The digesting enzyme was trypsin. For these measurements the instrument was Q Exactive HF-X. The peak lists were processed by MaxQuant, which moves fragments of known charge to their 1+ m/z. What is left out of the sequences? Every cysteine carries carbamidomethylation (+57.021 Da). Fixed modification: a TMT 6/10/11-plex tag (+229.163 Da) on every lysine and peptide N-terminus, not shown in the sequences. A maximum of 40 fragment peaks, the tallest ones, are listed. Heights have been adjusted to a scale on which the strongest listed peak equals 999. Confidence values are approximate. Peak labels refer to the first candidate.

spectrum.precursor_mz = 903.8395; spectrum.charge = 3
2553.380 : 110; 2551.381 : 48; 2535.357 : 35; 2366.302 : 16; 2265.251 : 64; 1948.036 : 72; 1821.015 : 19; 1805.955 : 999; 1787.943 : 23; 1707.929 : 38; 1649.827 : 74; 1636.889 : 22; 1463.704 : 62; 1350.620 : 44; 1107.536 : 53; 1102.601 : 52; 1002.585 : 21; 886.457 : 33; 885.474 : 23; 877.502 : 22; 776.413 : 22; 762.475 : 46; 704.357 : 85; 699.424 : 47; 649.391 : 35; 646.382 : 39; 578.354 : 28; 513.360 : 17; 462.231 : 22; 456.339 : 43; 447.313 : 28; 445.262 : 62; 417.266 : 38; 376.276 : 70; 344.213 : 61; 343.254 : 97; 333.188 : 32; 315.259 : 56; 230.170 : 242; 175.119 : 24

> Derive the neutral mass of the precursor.
2708.497 Da, obtained as 3 × (m/z − 1.00728).

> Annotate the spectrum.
{"376.276": "y1 +K", "447.313": "y2 +A", "578.354": "y3 +M", "649.391": "y4 +A", "762.475": "y5 +I", "877.502": "y6 +D", "1636.889": "y10", "1707.929": "y11 +A", "1821.015": "y12 +I", "2265.251": "y16", "2366.302": "y17 +T", "344.213": "b1 +N", "445.262": "b2 +T", "776.413": "b5 +PSF", "1002.585": "b7 +LI", "1948.036": "b13", "417.266": "a2", "230.170": "whole tag"}

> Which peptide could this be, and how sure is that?
NTPSFLIACNKQDIAMAK
Reliability: very strong

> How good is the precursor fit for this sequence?
Theoretical m/z 903.8393; mass error +0.2 ppm.

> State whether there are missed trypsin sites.
1, after K11.

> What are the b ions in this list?
b1, b2, b5, b7 and b13.